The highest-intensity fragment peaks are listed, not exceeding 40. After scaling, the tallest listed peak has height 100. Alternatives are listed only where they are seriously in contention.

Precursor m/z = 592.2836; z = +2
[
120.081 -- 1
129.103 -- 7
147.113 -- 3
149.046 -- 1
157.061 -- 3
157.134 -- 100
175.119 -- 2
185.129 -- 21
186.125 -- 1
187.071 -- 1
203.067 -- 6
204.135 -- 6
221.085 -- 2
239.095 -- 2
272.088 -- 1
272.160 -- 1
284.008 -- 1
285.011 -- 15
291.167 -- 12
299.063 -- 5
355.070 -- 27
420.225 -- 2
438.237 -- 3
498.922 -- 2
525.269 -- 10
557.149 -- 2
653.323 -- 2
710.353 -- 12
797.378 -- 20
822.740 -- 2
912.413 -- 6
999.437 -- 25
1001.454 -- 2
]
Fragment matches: imm(F) (120.08); y1-H2O (129.10); y1 (147.11); a2 (157.13); b2 (185.13); y2-H2O (186.13); int(SD) (203.07); y2 (204.14); b3 (272.16); y3 (291.17); y4-H2O (420.23); y4 (438.24); y5 (525.27); y6 (653.32); y7 (710.35); y8 (797.38); y9 (912.41); y10 (999.44)
Best match: AISDSGQSFSGK
Assignment confidence: very high, 99%
Share of listed intensity explained: 77%
Species: Homo sapiens
Measured neutral mass: 1182.553 Da
Order not fixed by the main ion series: A1-I2

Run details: The sample was obtained from Homo sapiens. Ion dissociation was performed by HCD.